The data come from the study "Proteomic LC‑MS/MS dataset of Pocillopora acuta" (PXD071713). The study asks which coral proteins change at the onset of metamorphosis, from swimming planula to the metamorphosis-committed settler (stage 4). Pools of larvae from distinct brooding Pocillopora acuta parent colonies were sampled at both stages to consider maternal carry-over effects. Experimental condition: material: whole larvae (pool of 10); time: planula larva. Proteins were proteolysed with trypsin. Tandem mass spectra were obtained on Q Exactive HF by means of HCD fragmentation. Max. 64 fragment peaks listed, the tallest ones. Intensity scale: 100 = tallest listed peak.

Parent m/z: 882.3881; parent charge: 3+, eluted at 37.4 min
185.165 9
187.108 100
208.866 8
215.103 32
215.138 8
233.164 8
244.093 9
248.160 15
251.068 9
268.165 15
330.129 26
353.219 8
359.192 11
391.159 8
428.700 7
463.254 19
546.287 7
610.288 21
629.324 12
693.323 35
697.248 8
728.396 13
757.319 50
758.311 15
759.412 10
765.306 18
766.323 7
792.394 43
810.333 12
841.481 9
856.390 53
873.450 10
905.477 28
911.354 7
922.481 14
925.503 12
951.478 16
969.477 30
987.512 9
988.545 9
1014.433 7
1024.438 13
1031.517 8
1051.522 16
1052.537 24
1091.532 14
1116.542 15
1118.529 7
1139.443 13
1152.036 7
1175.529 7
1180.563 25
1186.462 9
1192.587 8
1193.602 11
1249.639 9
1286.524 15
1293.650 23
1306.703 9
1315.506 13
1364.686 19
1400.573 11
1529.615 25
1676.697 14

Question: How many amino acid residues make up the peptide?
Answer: 23 residues in total.

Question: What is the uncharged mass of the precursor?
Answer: With 1.00728 as the proton mass, (m/z − 1.00728) × 3 = 2644.142 Da.

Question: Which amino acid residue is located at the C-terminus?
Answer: K, that is, lysine.

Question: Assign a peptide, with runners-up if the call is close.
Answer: DVDADNSGHIDFNEFLVM[Oxidation]M[Oxidation]SQTK
Certainty: very strong

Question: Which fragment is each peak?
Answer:
m/z 248.16: y2
m/z 463.25: y4
m/z 610.29: y5
m/z 757.32: y6
m/z 856.39: y7
m/z 428.70: y7++
m/z 969.48: y8
m/z 1116.54: y9
m/z 215.10: b2
m/z 330.13: b3
m/z 911.35: b9
m/z 1024.44: b10
m/z 1139.44: b11
m/z 1286.52: b12
m/z 1400.57: b13
m/z 1529.62: b14
m/z 765.31: b14++
m/z 1676.70: b15
m/z 359.19: y3-NH3
m/z 546.29: y5-CH4SO
m/z 693.32: y6-CH4SO
m/z 792.39: y7-CH4SO
m/z 905.48: y8-CH4SO
m/z 951.48: y8-H2O
m/z 187.11: a2
m/z 244.09: int(NE)
m/z 391.16: int(FNE)

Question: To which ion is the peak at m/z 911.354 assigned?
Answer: m/z 911.354 is assigned as b9, that is, the first 9 residues (DVDADNSGH), charge 1+.